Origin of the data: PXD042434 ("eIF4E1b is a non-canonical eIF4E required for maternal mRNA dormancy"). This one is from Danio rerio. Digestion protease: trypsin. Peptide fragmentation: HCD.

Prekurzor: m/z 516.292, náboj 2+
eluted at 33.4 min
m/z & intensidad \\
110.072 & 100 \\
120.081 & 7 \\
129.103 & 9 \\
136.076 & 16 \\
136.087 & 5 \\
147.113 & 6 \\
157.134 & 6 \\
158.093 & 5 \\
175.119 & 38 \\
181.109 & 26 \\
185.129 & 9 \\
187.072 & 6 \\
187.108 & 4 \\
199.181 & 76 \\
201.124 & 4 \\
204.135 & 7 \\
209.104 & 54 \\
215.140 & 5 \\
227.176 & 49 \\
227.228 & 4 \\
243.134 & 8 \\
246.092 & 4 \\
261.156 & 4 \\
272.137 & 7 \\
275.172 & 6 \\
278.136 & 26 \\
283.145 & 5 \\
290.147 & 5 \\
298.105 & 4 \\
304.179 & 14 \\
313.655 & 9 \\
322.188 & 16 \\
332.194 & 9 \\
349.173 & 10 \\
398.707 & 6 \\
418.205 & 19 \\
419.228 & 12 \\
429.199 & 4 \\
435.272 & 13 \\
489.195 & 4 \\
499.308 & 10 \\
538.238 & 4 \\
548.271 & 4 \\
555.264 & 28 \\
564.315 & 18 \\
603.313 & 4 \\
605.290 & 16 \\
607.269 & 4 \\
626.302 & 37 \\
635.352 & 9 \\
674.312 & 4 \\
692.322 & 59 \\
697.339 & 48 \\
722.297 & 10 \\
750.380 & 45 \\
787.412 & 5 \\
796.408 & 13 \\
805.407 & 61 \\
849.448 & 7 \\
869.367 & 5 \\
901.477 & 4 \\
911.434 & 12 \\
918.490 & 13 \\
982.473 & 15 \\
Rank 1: ILISGESGAGK
Confidence: firm
Not ruled out: n/a
Molecular formula: C44H78N12O16; Theoretical neutral mass: 1030.5659 Da; Backbone bonds with an ion: 10 of 10; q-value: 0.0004; Peptide ends: one end was not made by the enzyme; Order not shown by the fragments: none
Interpreted peaks: 147.113 (y1), 204.135 (y2), 275.172 (y3), 332.194 (y4), 419.228 (y5), 548.271 (y6), 605.290 (y7), 692.322 (y8), 805.407 (y9), 918.490 (y10), 227.176 (b2), 129.103 (y1-H2O), 187.108 (y2-NH3), 674.312 (y8-H2O), 199.181 (a2)